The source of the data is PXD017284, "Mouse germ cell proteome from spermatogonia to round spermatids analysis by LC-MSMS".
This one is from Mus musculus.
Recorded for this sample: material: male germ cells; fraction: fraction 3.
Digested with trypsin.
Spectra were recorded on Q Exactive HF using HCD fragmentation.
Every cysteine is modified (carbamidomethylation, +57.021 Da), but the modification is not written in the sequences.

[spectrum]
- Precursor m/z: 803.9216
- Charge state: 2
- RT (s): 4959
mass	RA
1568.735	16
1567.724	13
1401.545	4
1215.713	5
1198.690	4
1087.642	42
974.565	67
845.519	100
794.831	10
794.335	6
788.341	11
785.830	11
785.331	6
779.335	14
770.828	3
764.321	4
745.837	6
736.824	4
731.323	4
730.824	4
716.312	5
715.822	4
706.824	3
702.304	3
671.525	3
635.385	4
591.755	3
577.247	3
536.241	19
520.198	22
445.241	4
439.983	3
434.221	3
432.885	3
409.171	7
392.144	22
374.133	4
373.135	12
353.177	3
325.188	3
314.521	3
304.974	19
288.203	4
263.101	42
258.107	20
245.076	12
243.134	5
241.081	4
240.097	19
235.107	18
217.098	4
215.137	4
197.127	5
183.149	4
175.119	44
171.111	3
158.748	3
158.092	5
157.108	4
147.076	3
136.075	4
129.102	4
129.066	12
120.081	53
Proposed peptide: FN[Deamidated]EQIEPIYALLR
ID confidence: high, 99%
Chemical formula: C75H115N17O22
Monoisotopic mass: 1605.8403 Da
Share of listed intensity explained: 68%
Bond coverage: 8 of 12
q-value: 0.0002
Measured neutral mass: 1605.829 Da
Peak annotations:
| m/z | ion |
|---|---|
| 120.081 | Imm-F |
| 136.075 | Imm-Y |
| 157.108 | y_1-H2O |
| 158.092 | y_1-NH3 |
| 175.119 | y_1 |
| 215.137 | int. IE-CO |
| 235.107 | a_2 |
| 240.097 | int. EQ-H2O |
| 243.134 | int. IE |
| 245.076 | int. N[Deamidated]E |
| 258.107 | int. EQ |
| 263.101 | b_2 |
| 288.203 | y_2 |
| 373.135 | int. N[Deamidated]EQ |
| 374.133 | b_3-H2O |
| 392.144 | b_3 |
| 445.241 | int. PIYA |
| 520.198 | b_4 |
| 635.385 | y_5 |
| 845.519 | y_7 |
| 974.565 | y_8 |
| 1087.642 | y_9 |
| 1198.690 | y_10-NH3 |
| 1215.713 | y_10 |